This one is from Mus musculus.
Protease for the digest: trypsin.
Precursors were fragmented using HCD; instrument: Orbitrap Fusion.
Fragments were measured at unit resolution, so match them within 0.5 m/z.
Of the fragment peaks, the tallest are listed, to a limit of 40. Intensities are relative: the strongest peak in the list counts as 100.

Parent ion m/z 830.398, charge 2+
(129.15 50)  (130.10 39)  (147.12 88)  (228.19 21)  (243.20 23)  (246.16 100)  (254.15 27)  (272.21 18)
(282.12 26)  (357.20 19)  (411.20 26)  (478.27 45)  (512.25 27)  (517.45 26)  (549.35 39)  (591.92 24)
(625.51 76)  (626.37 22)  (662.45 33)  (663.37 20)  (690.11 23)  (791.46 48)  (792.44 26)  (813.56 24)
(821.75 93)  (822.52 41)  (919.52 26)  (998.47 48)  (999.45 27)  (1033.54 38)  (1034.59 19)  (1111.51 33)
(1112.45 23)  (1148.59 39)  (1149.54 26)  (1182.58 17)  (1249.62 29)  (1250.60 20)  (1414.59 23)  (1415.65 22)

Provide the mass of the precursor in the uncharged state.
A neutral mass of 1658.781 Da follows from (m/z − 1.00728) × 2.

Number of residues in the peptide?
15 residues in total.

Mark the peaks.
147.12 (y1) | 246.16 (y2) | 478.27 (y4) | 549.35 (y5) | 662.45 (y6) | 791.46 (y7) | 919.52 (y8) | 1033.54 (y9) | 517.45 (y9²⁺) | 1148.59 (y10) | 1249.62 (y11) | 625.51 (y11²⁺) | 690.11 (y12²⁺) | 282.12 (b3) | 411.20 (b4) | 512.25 (b5) | 998.47 (b9) | 1111.51 (b10) | 1182.58 (b11) | 591.92 (b11²⁺) | 1414.59 (b13) | 129.15 (y1-H2O) | 228.19 (y2-H2O) | 357.20 (y3-H2O) | 254.15 (a3) | 821.75 (p-H2O²⁺) | 792.44 (y7 13C) | 999.45 (b9 13C) | 1034.59 (y9 13C) | 1112.45 (b10 13C) | 1149.54 (y10 13C) | 1250.60 (y11 13C) | 1415.65 (b13 13C)

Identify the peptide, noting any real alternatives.
(pyro)-QGLETDNKELACEVK
Certainty: very high, 99%

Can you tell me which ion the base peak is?
mz=246.16; ion=y2; description=the last 2 residues (VK), charge 1+

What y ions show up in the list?
y1, y2, y4, y5, y6, y7, y8, y9, y10, y11 and y12.